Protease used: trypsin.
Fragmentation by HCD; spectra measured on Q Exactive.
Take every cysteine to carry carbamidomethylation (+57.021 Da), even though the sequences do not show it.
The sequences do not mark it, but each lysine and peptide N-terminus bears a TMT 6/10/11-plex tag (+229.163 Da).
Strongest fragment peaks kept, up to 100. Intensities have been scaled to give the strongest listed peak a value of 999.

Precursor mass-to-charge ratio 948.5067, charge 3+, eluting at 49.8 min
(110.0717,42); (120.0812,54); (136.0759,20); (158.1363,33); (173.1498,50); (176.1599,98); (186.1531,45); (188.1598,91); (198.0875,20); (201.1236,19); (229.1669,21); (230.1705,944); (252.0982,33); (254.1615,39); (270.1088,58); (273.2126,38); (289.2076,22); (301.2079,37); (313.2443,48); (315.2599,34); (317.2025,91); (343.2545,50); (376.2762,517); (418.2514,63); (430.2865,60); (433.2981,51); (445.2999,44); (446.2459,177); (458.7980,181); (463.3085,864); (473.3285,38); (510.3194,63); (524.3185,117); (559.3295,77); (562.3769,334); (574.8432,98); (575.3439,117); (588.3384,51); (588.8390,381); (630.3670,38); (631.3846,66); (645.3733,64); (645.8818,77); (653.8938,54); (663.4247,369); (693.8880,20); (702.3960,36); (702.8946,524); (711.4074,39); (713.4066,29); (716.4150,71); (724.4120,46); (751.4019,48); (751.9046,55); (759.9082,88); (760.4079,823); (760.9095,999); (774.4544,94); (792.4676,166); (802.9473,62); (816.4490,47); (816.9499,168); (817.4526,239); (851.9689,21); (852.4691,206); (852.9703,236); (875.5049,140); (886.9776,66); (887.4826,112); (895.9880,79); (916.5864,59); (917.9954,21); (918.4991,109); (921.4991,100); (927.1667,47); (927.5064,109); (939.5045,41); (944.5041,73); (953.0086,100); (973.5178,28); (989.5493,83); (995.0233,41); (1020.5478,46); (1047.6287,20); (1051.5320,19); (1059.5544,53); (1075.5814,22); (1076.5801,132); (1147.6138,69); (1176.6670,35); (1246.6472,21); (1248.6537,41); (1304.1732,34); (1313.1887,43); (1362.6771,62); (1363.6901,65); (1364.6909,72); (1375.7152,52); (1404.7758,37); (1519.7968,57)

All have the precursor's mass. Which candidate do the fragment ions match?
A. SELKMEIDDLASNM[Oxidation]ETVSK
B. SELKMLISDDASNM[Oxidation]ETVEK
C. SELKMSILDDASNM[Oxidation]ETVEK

SELKMEIDDLASNM[Oxidation]ETVSK, candidate A.

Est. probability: 99%
Peak assignments: 376.2762 y_1 +K | 463.3085 y_2 +S | 562.3769 y_3 +V | 663.4247 y_4 +T | 792.4676 y_5 +E | 939.5045 y_6 +M[Oxidation] | 317.2025 b_1 +S | 446.2459 b_2 +E | 559.3295 b_3 +L | 916.5864 b_4 +K | 458.7980 b_4²⁺ | 1047.6287 b_5 +M | 524.3185 b_5²⁺ | 1176.6670 b_6 +E | 588.8390 b_6²⁺ | 1404.7758 b_8 +ID | 702.8946 b_8²⁺ | 1519.7968 b_9 +D | 760.4079 b_9²⁺ | 816.9499 b_10²⁺ +L | 852.4691 b_11²⁺ +A | 895.9880 b_12²⁺ +S | 953.0086 b_13²⁺ +N | 445.2999 y_2-H2O | 774.4544 y_5-H2O | 875.5049 y_6-CH4SO | 921.4991 y_6-H2O | 989.5493 y_7-CH4SO | 1076.5801 y_8-CH4SO | 1147.6138 y_9-CH4SO | 693.8880 b_8-H2O²⁺ | 751.4019 b_9-H2O²⁺ | 886.9776 b_12-H2O²⁺ | 289.2076 a_1 | 418.2514 a_2 | 927.1667 parent-CH4SO³⁺ | 201.1236 int. TV | 230.1705 intact tag | 751.9046 b_9-H2O²⁺ isotope | 760.9095 b_9²⁺ isotope | 817.4526 b_10²⁺ isotope | 852.9703 b_11²⁺ isotope | 887.4826 b_12-H2O²⁺ isotope | 927.5064 parent-CH4SO³⁺ isotope